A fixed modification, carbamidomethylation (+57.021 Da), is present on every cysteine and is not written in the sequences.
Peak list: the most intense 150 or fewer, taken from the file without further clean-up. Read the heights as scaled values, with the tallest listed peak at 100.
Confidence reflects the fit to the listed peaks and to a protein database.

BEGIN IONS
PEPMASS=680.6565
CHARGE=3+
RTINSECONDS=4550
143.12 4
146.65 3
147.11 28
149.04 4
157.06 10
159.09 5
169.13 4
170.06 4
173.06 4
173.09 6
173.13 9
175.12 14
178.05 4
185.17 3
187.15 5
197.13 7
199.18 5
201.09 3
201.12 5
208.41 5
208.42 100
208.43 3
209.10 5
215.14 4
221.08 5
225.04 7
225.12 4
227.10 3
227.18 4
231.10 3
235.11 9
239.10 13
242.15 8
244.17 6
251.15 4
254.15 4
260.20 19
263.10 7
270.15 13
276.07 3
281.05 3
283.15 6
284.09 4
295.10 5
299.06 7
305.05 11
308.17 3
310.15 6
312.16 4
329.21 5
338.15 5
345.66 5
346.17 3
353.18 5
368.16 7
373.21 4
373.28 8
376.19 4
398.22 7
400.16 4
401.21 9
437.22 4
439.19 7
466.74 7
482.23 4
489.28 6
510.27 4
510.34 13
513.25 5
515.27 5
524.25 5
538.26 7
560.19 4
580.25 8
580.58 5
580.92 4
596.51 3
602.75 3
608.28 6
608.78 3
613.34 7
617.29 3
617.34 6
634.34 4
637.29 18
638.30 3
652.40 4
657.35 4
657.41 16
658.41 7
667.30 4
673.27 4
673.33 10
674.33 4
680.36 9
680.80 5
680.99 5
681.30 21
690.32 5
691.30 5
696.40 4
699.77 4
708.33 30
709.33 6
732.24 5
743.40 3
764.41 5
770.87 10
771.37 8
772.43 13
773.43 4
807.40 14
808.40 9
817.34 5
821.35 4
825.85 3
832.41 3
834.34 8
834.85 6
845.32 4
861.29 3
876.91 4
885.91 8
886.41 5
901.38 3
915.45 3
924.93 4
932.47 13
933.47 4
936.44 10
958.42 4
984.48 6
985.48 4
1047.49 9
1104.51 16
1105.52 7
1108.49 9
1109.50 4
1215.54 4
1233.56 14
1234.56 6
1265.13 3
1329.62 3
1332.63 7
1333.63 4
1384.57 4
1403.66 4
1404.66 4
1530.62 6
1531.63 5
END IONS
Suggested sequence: (+27.99)-QLTEHAVEGDCDFHILK
P(correct): 0.90
Chemical formula: C88H134N24O30S | Calculated mass: 2038.9418 Da | Cleavages seen: 15 of 16 | Protein match: Alpha-2-HS-glycoprotein (Ahsg, P29699) | Position in protein: 104-120 | Protein's organism: Mus musculus | Precursor neutral mass: 2038.948 Da | Residues whose order the peaks leave open: T3-E4
Assignments: y1+ 147.11, b1+ 157.06, GD internal 173.06, y3++ 187.15, LT-H2O internal 197.13, IL-CO internal 199.18, HA internal 209.10, LT internal 215.14, IL internal 227.18, TE internal 231.10, DF-CO internal 235.11, a2+ 242.15, HI internal 251.15, y2+ 260.20, DF internal 263.10, b2+ 270.15, DC internal 276.07, HAV internal 308.17, b5-H2O++ 310.15, y5++ 329.21, EHA internal 338.15, b6-H2O++ 345.66, b6-H2O++ M+1 346.17, b3-H2O+ 353.18, TEH internal 368.16, y3+ 373.28, FHI internal 398.22, DFH internal 400.16, EHAV internal 437.22, TEHA internal 439.19, y7++ 466.74, b4-H2O+ 482.23, y4+ 510.34, DFHI internal 513.25, y8++ 524.25, CDFH internal 560.19, y10-H2O++ 608.28, y10-H2O++ M+1 608.78, y10++ 617.29, b5+ 637.29, b5+ M+1 638.30, y5+ 657.41, y5+ M+1 658.41, b6-H2O+ 690.32, b6-NH3+ 691.30, b6+ 708.33, b6+ M+1 709.33, y13++ 770.87, y13++ M+1 771.37, y6+ 772.43, y6+ M+1 773.43, b7+ 807.40, b7+ M+1 808.40, b14++ 834.34, b14++ M+1 834.85, y15-H2O++ 876.91, y15++ 885.91, y15++ M+1 886.41, y7+ 932.47, y7+ M+1 933.47, b8+ 936.44, y8+ 1047.49, y9+ 1104.51, y9+ M+1 1105.52, b10+ 1108.49, b10+ M+1 1109.50, y10-H2O+ 1215.54, y10+ 1233.56, y10+ M+1 1234.56, y11+ 1332.63, y11+ M+1 1333.63, y12+ 1403.66, y12+ M+1 1404.66, b13+ 1530.62, b13+ M+1 1531.63

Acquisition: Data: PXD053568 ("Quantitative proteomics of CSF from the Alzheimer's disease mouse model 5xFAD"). This one is from Mus musculus. Sample conditions: material: cerebrospinal fluid. Protease: trypsin. MS instrument: Q Exactive HF | fragmentation: HCD.